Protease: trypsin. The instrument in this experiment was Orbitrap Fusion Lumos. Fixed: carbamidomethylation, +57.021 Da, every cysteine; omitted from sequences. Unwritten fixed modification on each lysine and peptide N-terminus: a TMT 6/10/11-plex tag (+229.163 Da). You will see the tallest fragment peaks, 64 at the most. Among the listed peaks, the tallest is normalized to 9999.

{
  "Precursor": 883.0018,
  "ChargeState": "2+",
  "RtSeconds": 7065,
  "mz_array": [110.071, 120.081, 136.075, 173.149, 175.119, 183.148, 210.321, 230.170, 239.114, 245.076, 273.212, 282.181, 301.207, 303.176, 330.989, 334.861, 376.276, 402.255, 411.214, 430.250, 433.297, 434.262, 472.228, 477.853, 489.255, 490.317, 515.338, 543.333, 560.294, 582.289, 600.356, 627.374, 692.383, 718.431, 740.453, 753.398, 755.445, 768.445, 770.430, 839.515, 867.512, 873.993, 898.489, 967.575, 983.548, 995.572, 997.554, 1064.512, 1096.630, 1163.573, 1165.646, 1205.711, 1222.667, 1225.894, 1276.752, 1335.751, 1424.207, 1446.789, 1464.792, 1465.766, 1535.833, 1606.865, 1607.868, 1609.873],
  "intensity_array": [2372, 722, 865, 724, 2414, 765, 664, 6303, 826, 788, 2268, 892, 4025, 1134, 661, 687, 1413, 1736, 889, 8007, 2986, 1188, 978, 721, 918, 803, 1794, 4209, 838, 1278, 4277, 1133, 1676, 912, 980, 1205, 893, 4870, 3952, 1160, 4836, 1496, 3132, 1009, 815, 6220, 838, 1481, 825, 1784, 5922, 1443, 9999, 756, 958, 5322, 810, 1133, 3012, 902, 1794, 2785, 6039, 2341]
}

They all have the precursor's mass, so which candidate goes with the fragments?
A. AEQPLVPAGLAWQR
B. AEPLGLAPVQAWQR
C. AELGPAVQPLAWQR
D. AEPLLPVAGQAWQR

C, peptide AELGPAVQPLAWQR. The matched b and y ions number 14 for A, 10 for B, 20 for C and 10 for D.

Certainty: very high
Explained peaks:
y1: 175.119
intact tag: 230.170
a1: 273.212
internal PLA: 282.181
b1: 301.207
y2: 303.176
a2: 402.255
b2: 430.250
y3-17: 472.228
y3: 489.255
a3: 515.338
b3: 543.333
y4: 560.294
b4: 600.356
a6: 740.453
y6-17: 753.398
b6: 768.445
y6: 770.430
a7: 839.515
b7: 867.512
parent-18^2: 873.993
y7: 898.489
a8: 967.575
b8: 995.572
y8: 997.554
y10: 1165.646
b10: 1205.711
y11: 1222.667
b11: 1276.752
y12: 1335.751
y13-18: 1446.789
y13: 1464.792